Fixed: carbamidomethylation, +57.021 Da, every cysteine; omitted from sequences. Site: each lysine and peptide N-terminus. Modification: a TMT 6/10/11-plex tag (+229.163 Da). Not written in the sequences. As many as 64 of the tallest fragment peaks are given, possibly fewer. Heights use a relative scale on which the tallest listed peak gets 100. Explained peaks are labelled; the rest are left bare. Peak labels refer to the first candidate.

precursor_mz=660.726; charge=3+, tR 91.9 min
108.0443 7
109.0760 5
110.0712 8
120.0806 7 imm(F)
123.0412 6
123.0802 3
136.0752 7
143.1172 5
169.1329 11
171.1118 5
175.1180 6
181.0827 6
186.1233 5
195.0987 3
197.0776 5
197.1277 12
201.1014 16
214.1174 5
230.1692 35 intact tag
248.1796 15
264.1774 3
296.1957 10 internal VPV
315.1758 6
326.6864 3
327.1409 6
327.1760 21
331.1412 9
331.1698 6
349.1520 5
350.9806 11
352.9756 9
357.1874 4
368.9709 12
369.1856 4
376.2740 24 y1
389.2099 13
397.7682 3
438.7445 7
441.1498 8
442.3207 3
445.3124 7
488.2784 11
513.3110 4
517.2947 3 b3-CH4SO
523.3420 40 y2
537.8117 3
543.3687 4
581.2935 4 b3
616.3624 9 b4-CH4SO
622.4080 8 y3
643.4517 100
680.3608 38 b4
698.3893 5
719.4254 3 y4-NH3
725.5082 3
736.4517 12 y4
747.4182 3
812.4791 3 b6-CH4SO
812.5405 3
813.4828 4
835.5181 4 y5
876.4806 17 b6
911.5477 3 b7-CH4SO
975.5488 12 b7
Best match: M[Oxidation]FGVPVVVAVNVFK [0.99]
Bonds covered: 9 of 13
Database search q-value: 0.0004
Organism: Mus musculus
Neutral mass: 1979.156 Da

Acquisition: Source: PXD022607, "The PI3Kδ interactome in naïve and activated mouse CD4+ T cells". Derived from Mus musculus. Peptides were generated by digestion with trypsin. Fragment spectra were generated by HCD and measured on Q Exactive Plus.